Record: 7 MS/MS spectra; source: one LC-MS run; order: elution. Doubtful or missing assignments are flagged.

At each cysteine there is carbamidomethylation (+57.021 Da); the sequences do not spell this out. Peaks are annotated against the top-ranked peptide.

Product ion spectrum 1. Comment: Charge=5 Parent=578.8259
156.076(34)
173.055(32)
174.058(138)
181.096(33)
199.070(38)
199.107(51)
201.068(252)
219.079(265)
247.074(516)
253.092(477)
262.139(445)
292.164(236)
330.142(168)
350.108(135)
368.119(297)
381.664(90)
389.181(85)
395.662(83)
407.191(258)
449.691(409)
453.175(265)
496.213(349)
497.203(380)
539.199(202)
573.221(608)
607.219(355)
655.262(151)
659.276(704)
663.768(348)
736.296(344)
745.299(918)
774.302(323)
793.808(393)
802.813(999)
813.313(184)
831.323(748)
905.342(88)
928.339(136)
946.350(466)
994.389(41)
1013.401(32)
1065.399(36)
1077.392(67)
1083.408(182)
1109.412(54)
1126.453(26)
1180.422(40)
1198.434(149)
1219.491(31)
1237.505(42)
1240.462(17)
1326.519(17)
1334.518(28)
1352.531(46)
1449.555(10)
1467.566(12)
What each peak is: nothing assigned
Leading candidate: not identified

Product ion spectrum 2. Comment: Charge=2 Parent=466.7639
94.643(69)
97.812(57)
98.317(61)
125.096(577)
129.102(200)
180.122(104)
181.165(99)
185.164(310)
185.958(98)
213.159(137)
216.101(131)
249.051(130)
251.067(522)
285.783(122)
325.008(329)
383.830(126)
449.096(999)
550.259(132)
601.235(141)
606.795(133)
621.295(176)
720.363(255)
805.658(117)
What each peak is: y4 = 550.26; y5 +A = 621.30; y6 +V = 720.36; b2 +VL = 213.16; a2 = 185.16
Leading candidate: VLVAYPDR (favoured, 75%)

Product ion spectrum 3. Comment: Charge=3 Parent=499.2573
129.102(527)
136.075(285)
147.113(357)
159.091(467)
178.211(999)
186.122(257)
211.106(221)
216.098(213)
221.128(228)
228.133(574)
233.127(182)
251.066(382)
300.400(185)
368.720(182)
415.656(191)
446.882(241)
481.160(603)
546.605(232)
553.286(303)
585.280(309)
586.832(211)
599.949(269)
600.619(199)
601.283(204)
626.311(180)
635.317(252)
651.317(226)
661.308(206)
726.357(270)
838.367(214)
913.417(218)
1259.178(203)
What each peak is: nothing assigned
Leading candidate: unassigned

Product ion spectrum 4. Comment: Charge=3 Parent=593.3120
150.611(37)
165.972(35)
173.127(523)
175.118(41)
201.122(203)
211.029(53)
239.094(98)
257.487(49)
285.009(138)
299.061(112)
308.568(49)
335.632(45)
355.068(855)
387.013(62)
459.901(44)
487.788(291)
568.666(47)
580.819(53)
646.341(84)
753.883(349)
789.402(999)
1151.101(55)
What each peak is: y1 +R = 175.12; y9++ = 487.79; y11++ +AD = 580.82; y12++ +M = 646.34; y14++ +SQ = 753.88; y15++ +A = 789.40; b2 +TV = 201.12; a2 = 173.13
Leading candidate: TVASQMADARGTTLSLR (probable, 90%)
Monoisotopic mass: 1776.9152 Da
Organism: Mycolicibacterium smegmatis

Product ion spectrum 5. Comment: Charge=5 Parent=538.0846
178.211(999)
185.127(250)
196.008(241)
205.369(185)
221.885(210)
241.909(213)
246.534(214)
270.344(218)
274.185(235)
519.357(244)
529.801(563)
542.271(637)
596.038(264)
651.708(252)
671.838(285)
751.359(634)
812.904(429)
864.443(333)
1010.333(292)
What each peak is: y2 +VR = 274.19; y12++ = 671.84; y15++ +PGQ = 812.90; y15+++ = 542.27; b2 +LA = 185.13
Leading candidate: LAAPKTVYAFPGQGIQHKGMGMEVR (uncertain, 60%)

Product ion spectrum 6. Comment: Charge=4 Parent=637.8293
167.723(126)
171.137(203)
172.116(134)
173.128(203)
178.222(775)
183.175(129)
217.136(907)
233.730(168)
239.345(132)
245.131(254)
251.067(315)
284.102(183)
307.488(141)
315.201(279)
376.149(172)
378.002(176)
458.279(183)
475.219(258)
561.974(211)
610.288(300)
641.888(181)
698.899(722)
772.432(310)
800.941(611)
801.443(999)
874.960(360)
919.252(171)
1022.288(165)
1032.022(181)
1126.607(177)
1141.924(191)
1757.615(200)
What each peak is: y3 +PAK = 315.20; y12++ = 698.90; y13++ +F = 772.43; y14++ +G = 800.94; y18++ = 1032.02; b2 +ML = 245.13; a2 = 217.14; y14++ isotope = 801.44
Leading candidate: MLAGLGEEM[Oxidation]GFDVNTPWKKLPAK (probable, 90%)
Monoisotopic mass: 2547.2866 Da
Organism: Mycolicibacterium smegmatis

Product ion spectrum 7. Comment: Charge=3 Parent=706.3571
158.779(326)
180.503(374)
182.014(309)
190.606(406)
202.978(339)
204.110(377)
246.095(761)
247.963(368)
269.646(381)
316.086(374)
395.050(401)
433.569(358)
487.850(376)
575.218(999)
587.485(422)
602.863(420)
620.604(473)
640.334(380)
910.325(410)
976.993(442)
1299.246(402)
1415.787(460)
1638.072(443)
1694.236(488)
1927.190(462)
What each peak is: nothing assigned
Leading candidate: unknown

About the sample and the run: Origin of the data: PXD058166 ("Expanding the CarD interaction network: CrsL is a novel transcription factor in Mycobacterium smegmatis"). Origin (species): Mycolicibacterium smegmatis. FLAG pull-downs were used to find interaction partners of the essential transcription factor CarD and of ApeB in Mycobacterium smegmatis. Eluates from CarD-FLAG, ApeB-FLAG and untagged wild-type strains were analysed at exponential and stationary growth phase, one run each. The sample: material: cells; genotype: wild type (untagged); time: exponential phase (6 h); medium: Middlebrook 7H9 with 0.2% glycerol and 0.05% Tween 80; extract: anti-FLAG immunoprecipitation eluate. Digestion: trypsin. The fragmentation method was HCD, and the measurements were made on Orbitrap Fusion Lumos.